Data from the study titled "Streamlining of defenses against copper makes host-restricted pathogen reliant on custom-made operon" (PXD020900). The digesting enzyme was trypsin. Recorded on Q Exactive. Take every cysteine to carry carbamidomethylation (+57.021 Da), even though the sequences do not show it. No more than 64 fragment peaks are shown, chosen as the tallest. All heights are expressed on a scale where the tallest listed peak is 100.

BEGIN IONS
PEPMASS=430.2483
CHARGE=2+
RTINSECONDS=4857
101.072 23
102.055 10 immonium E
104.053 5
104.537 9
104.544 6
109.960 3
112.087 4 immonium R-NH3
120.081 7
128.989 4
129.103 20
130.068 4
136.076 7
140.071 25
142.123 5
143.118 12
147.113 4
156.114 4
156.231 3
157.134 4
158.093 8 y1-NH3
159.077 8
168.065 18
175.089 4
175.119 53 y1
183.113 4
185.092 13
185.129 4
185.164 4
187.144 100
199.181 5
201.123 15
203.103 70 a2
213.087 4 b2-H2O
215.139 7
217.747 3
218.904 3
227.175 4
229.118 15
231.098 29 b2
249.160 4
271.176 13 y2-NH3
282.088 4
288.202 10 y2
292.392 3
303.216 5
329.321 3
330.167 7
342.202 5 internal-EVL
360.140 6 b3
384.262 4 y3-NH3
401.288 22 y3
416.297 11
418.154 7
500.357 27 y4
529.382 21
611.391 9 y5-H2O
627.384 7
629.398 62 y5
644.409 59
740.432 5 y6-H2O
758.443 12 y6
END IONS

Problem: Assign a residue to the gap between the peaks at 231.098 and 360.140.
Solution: The residue mass of glutamate (E) is 129.043, which matches the gap of 129.042.

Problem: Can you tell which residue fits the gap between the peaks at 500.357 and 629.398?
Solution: The distance between the peaks is 129.041, which fits the residue mass of glutamate (E), 129.043.

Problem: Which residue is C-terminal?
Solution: R, arginine.

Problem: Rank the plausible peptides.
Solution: TEEVLLR
Conf.: 99%
Probable co-eluting peptide: TLDLLKR, charge 2, m/z 429.77; its peaks: 215.139 [b2] | 303.216 [y2] | 330.167 [b3] | 416.297 [y3] | 529.382 [y4] | 644.409 [y5]